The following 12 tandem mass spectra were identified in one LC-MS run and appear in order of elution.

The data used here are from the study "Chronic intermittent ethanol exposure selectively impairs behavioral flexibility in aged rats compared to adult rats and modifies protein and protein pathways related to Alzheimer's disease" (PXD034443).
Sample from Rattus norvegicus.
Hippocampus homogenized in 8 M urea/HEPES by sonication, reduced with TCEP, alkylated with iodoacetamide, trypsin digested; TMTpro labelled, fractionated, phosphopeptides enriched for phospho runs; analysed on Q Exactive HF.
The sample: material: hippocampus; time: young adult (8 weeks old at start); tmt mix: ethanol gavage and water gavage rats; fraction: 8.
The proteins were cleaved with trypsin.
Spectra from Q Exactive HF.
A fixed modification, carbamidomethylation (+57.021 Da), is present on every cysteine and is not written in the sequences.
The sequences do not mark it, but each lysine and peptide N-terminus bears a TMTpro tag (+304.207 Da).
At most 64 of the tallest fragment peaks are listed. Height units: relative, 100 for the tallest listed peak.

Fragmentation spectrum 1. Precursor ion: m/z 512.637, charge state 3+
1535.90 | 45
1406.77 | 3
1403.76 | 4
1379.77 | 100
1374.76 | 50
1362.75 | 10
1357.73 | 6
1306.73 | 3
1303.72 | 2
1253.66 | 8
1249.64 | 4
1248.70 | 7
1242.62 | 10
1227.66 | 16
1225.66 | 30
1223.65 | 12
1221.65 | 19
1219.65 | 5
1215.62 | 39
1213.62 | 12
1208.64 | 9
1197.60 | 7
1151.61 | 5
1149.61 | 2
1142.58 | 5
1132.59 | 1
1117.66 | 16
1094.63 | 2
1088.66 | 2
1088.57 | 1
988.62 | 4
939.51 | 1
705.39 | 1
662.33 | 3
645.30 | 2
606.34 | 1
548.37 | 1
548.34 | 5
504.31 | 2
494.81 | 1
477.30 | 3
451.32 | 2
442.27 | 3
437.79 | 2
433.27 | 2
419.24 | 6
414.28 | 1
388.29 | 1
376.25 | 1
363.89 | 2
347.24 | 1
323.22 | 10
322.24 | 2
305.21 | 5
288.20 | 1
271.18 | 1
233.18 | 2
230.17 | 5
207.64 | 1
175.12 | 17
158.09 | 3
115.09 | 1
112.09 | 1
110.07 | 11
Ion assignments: y1 +R at 175.12; y2 +L at 288.20; y3 +M at 419.24; y5 +NE at 662.33; y6 +K at 1094.63; b1 +H at 442.27; b2++ +K at 437.79; b3 +N at 988.62; b3++ at 494.81; b4 +E at 1117.66; b5 +M at 1248.70; y1-NH3 at 158.09; y2-NH3 at 271.18; y5-NH3 at 645.30; a1 at 414.28; precursor at 1535.90; immonium H at 110.07; immonium R-NH3 at 112.09; intact tag at 305.21
Likeliest peptide: HKNEMLR [90%]
Explained intensity: 24%

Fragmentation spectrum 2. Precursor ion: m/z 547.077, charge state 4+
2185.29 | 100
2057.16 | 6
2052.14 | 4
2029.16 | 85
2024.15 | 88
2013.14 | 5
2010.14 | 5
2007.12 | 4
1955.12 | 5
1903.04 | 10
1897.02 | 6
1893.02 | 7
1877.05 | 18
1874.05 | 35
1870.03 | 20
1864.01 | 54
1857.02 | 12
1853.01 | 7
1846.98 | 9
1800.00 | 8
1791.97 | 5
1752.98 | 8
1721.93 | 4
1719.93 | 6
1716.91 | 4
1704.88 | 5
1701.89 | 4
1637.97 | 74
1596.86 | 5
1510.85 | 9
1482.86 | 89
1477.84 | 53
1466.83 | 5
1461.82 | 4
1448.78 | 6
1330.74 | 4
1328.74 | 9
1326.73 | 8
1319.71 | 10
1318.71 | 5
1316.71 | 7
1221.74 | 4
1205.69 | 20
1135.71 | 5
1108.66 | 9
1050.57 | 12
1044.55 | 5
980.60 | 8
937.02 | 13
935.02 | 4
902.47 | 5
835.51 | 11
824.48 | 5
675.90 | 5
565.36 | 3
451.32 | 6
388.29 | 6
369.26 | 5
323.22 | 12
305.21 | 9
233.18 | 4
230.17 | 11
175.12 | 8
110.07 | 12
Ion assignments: y1 +K at 451.32; y2 +N at 565.36; y4 +NR at 835.51; y8 at 1205.69; y10 +QD at 1448.78; b1++ +K at 369.26; b3 +QD at 980.60; b5 +GA at 1108.66; b6 +I at 1221.74; b7++ +E at 675.90; precursor at 2185.29; intact tag at 305.21
Likeliest peptide: KQDGAIENRNK [90%]
Explained intensity: 19%

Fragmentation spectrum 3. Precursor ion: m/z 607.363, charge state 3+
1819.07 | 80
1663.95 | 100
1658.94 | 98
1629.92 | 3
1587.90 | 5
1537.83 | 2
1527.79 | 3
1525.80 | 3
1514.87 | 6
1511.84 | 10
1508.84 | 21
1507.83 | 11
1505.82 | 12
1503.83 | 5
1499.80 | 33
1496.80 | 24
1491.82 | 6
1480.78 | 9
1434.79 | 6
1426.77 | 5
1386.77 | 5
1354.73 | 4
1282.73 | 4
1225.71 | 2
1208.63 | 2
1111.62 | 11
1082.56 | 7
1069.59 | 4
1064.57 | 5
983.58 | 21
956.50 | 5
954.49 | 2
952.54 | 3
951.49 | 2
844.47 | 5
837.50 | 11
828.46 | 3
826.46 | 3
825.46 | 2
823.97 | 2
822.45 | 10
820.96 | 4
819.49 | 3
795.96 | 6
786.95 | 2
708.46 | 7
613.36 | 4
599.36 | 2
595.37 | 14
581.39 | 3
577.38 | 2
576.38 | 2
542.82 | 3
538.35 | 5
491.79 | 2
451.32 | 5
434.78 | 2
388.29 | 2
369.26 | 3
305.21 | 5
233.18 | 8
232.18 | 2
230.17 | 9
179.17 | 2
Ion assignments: y1 +K at 451.32; y2 +S at 538.35; y3 +G at 595.37; y4 +L at 708.46; y5 +E at 837.50; y6 +D at 952.54; b1++ +K at 369.26; b2++ +M at 434.78; b3 +D at 983.58; b5 +EL at 1225.71; b5++ at 613.36; b6 +G at 1282.73; y5-H2O at 819.49; intact tag at 305.21
Likeliest peptide: KMDELGSK [90%]
Explained intensity: 14%

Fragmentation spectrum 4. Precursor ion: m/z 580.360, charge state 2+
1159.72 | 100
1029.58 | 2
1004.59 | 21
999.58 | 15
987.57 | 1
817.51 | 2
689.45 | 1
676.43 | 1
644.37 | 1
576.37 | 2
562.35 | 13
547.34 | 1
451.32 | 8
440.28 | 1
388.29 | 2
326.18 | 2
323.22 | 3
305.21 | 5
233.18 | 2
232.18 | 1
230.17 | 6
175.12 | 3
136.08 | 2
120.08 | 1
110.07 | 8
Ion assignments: y1 +R at 175.12; b3 +GIT at 576.37; b4 +L at 689.45; b5 +Q at 817.51; y3-NH3 at 326.18; precursor at 1159.72; intact tag at 305.21
Likeliest peptide: GITLQPAR [90%]
Explained intensity: 56%

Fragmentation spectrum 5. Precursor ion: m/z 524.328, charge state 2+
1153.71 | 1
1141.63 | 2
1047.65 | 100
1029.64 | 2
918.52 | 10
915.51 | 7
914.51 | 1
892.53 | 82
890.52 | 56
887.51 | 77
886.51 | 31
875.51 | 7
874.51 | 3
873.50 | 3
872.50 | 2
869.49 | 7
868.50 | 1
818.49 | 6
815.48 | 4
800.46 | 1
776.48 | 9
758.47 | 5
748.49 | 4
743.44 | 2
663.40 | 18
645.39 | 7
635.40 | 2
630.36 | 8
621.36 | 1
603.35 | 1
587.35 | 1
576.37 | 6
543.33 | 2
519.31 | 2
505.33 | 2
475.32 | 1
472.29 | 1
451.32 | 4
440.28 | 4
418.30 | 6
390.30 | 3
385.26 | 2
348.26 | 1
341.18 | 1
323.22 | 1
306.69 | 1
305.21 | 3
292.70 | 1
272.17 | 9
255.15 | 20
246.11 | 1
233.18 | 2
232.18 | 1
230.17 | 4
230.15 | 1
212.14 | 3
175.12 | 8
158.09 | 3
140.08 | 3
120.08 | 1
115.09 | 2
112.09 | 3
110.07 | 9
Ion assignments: y1 +R at 175.12; y2 +P at 272.17; y3 +L at 385.26; y4 +S at 472.29; y5 +A at 543.33; y6 +S at 630.36; b1 +I at 418.30; b2 +S at 505.33; b3 +A at 576.37; b4 +S at 663.40; b5 +L at 776.48; y1-NH3 at 158.09; y2-NH3 at 255.15; b4-H2O at 645.39; b5-H2O at 758.47; a1 at 390.30; a4 at 635.40; a5 at 748.49; precursor at 1047.65; immonium R-NH3 at 112.09; intact tag at 305.21
Likeliest peptide: ISASLPR [99%]
Explained intensity: 38%

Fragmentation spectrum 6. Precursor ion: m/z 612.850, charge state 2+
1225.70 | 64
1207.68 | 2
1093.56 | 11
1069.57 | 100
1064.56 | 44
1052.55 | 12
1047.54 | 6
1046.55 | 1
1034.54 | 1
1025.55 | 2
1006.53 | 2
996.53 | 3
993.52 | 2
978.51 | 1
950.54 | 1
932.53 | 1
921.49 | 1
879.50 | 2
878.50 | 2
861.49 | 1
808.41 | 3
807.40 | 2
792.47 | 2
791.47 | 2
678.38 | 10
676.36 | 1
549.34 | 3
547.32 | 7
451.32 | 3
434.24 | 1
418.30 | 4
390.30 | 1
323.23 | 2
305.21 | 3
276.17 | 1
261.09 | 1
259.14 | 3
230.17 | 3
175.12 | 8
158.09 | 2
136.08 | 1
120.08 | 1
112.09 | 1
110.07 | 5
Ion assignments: y1 +R at 175.12; y2 +T at 276.17; y4 +SA at 434.24; y5 +L at 547.32; y6 +E at 676.36; y7 +M at 807.40; b1 +L at 418.30; b2 +M at 549.34; b3 +E at 678.38; b4 +L at 791.47; b5 +S at 878.50; y1-NH3 at 158.09; y2-NH3 at 259.14; a1 at 390.30; immonium R-NH3 at 112.09; intact tag at 305.21
Likeliest peptide: LMELSATR [90%]
Explained intensity: 15%

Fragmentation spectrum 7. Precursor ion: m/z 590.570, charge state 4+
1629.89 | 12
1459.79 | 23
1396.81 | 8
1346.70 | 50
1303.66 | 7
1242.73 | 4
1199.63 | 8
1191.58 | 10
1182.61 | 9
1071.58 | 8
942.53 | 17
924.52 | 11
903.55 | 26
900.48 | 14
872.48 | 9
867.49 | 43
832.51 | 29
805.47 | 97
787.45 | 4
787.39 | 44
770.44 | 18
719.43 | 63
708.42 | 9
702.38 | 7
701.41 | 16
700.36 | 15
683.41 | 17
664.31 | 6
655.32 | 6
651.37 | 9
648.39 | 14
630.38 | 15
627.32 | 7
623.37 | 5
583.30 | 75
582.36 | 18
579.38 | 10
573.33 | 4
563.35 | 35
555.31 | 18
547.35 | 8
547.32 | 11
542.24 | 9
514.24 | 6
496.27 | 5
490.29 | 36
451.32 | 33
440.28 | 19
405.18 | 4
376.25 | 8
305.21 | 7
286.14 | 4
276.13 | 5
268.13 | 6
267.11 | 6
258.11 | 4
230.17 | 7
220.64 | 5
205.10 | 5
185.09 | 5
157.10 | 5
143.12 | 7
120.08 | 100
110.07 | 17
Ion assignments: y1 +K at 451.32; y2 +Q at 579.38; y3 +E at 708.42; y4 +P at 805.47; y5 +H at 942.53; y6 +E at 1071.58; y7 +Q at 1199.63; y8 +F at 1346.70; y9 +I at 1459.79; y11 +GL at 1629.89; b2 +DY at 583.30; b4 +FG at 787.39; b5 +L at 900.48; y5-H2O at 924.52; y7-NH3 at 1182.61; a2 at 555.31; a3 at 702.38; a5 at 872.48; int. FG at 205.10; int. QE at 258.11; int. EH at 267.11; int. FQ at 276.13; int. FQE at 405.18; int. FQEH at 542.24; immonium H at 110.07; immonium F at 120.08; intact tag at 305.21
Likeliest peptide: DYFGLIFQEHPEQK [99%]
Explained intensity: 54%

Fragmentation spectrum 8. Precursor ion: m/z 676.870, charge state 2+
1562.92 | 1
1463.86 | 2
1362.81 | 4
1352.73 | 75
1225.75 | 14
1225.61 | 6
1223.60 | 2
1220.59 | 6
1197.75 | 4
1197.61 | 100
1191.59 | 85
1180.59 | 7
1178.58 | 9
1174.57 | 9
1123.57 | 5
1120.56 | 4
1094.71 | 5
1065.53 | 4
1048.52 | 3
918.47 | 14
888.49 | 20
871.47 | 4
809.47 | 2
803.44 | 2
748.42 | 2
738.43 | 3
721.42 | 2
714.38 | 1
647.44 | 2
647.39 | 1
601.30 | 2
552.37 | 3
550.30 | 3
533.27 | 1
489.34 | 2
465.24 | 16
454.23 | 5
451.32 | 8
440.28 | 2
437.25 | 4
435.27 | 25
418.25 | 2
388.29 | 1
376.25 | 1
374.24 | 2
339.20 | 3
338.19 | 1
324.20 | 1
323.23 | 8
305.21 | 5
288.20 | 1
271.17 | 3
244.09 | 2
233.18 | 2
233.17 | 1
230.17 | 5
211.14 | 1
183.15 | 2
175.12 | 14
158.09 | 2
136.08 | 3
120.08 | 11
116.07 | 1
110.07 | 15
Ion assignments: y1 +R at 175.12; y2 +L at 288.20; y3 +F at 435.27; y4 +D at 550.30; y7 +PLQ at 888.49; b1 +C at 465.24; b4 +PLQ at 803.44; b5 +D at 918.47; b6 +F at 1065.53; y1-NH3 at 158.09; y2-NH3 at 271.17; y3-NH3 at 418.25; y4-NH3 at 533.27; y7-NH3 at 871.47; a1 at 437.25; a3 at 647.39; precursor at 1352.73; int. PLQ at 339.20; int. PLQD at 454.23; int. PLQDF at 601.30; int. PLQDFL at 714.38; immonium F at 120.08; intact tag at 305.21
Likeliest peptide: CPLQDFLR [99%]
Explained intensity: 39%

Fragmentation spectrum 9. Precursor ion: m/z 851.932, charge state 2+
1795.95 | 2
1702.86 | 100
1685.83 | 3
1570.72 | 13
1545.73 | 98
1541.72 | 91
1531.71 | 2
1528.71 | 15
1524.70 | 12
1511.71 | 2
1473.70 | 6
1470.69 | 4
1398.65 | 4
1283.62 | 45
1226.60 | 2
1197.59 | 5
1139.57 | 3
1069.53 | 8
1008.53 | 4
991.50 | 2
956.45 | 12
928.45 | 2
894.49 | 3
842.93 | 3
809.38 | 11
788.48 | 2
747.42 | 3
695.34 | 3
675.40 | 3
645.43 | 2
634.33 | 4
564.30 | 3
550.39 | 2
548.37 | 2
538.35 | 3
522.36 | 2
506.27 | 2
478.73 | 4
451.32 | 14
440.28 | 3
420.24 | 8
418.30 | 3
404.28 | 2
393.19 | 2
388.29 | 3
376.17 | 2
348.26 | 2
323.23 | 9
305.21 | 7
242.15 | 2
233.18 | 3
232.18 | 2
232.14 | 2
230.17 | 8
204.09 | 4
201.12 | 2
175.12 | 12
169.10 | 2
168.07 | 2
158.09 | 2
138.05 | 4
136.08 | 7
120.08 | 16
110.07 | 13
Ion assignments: y1 +R at 175.12; y3 +SM at 393.19; y4 +L at 506.27; y5 +Q at 634.33; y6 +I at 747.42; y7 +F at 894.49; y8 +N at 1008.53; y9 +M at 1139.57; y10 +S at 1226.60; y11 +G at 1283.62; b1 +D at 420.24; b3 +GS at 564.30; b4 +M at 695.34; b5 +N at 809.38; b6 +F at 956.45; b7 +I at 1069.53; b8 +Q at 1197.59; y1-NH3 at 158.09; y3-NH3 at 376.17; y8-NH3 at 991.50; b11-NH3 at 1511.71; a6 at 928.45; precursor-H2O++ at 842.93; precursor at 1702.86; immonium F at 120.08; intact tag at 305.21
Likeliest peptide: DGSMNFIQLSMR [99%]
Explained intensity: 43%

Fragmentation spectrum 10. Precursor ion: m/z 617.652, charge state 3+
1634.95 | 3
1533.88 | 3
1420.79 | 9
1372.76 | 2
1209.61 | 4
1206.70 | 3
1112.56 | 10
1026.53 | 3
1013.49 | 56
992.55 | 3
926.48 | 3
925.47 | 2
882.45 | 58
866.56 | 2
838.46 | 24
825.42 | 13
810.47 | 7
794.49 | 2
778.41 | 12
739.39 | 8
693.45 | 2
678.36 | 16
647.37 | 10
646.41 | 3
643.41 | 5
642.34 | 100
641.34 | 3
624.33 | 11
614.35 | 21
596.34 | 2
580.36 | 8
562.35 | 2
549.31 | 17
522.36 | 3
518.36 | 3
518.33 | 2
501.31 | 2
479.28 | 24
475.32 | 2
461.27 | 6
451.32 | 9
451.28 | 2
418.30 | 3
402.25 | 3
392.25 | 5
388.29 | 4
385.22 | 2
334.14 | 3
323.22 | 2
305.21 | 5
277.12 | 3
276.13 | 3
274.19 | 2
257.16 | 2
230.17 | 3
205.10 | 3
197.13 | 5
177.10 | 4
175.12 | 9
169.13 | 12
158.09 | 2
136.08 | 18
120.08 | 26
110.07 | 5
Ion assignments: y1 +R at 175.12; y2 +V at 274.19; y3 +Q at 402.25; y4 +F at 549.31; y5 +E at 678.36; y6 +F at 825.42; y7 +G at 882.45; y8 +M at 1013.49; y9 +V at 1112.56; y10 +P at 1209.61; b1 +S at 392.25; b2 +S at 479.28; b3 +Y at 642.34; b4 +P at 739.39; b5 +V at 838.46; b7 +MG at 1026.53; y1-NH3 at 158.09; y2-NH3 at 257.16; y3-NH3 at 385.22; b2-H2O at 461.27; b3-H2O at 624.33; a2 at 451.28; a3 at 614.35; a5 at 810.47; int. PV-CO at 169.13; int. GF-CO at 177.10; int. PV at 197.13; int. GF at 205.10; int. FQ at 276.13; int. FE at 277.12; int. GFE at 334.14; immonium F at 120.08; immonium Y at 136.08; intact tag at 305.21
Likeliest peptide: SSYPVMGFEFQVR [99%]
Explained intensity: 81%
Looks chimeric with: NVEMFMTIEK, charge 3, m/z 617.34; its peaks: y1 at 451.32; b2 at 518.33; y2 at 580.36; b3 at 647.37; y3 at 693.45; b4 at 778.41; y4 at 794.49; b5 at 925.47

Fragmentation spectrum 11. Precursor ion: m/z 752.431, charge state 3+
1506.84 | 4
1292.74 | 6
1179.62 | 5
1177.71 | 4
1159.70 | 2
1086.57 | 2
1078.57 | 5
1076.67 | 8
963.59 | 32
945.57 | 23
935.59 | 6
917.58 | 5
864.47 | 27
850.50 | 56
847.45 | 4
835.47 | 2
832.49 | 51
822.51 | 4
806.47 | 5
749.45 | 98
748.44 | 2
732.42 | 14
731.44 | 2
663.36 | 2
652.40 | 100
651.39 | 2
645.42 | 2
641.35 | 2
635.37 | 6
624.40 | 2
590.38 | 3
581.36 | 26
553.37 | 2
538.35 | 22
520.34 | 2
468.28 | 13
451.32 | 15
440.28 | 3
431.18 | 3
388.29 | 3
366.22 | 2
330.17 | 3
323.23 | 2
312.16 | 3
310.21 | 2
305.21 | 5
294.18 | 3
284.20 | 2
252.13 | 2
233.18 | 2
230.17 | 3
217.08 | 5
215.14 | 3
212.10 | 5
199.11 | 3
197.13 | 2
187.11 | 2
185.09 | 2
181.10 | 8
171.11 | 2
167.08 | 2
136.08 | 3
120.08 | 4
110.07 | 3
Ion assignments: y1 +K at 451.32; y2 +S at 538.35; y5 +DPN at 864.47; y7 +DV at 1078.57; y8 +T at 1179.62; b1 +Y at 468.28; b2 +I at 581.36; b3 +A at 652.40; b4 +P at 749.45; b5 +T at 850.50; b6 +I at 963.59; b7 +L at 1076.67; b8 +T at 1177.71; b9 +D at 1292.74; b11 +VD at 1506.84; y2-H2O at 520.34; y3-NH3 at 635.37; y4-NH3 at 732.42; y4-H2O++ at 366.22; y5-NH3 at 847.45; b4-H2O at 731.44; b5-H2O at 832.49; b6-H2O at 945.57; b8-H2O at 1159.70; a1 at 440.28; a2 at 553.37; a3 at 624.40; a5 at 822.51; a6 at 935.59; int. PT-CO at 171.11; int. PT-H2O at 181.10; int. TI-H2O at 197.13; int. PT at 199.11; int. PN at 212.10; int. TI at 215.14; int. TD at 217.08; int. VDP at 312.16; int. LTD at 330.17; int. TDVD at 431.18; int. PTILTD at 641.35; immonium Y at 136.08; intact tag at 305.21
Likeliest peptide: YIAPTILTDVDPNSK [99%]
Explained intensity: 91%

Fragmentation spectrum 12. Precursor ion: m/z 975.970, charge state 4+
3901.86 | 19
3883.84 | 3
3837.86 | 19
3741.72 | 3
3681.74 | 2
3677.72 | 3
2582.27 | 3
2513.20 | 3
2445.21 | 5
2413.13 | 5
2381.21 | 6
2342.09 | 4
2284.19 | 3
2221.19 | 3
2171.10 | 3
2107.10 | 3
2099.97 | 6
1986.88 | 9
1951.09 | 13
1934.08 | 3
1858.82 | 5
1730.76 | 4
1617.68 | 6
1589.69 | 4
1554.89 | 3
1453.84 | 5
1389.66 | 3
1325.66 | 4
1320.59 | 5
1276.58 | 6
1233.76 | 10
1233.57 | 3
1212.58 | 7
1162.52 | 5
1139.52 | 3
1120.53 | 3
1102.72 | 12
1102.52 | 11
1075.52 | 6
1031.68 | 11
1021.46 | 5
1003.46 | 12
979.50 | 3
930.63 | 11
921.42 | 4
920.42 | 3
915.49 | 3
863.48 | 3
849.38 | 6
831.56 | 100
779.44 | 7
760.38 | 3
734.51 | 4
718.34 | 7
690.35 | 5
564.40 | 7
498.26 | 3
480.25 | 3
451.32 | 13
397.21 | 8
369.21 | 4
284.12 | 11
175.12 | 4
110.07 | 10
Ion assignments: y1 +R at 175.12; y8 at 979.50; y9 +C at 1139.52; y10 +H at 1276.58; y11 +L at 1389.66; y18 at 2171.10; y19 +I at 2284.19; b3 +EYY at 760.38; b7 at 1162.52; b8 +A at 1233.57; b9 +S at 1320.59; b11 +HC at 1617.68; b12 +I at 1730.76; b13 +Q at 1858.82; b14 +Q at 1986.88; b15 +I at 2099.97; b17 +LE at 2342.09; b18 +A at 2413.13; y8-CH4SO at 915.49; y9-CH4SO at 1075.52; y10-CH4SO at 1212.58; y11-CH4SO at 1325.66; y18-CH4SO at 2107.10; a11 at 1589.69; immonium H at 110.07
Likeliest peptide: EYYSEADASHCIQQILEAVLHCHQM[Oxidation]GVVHR [99%]
Explained intensity: 25%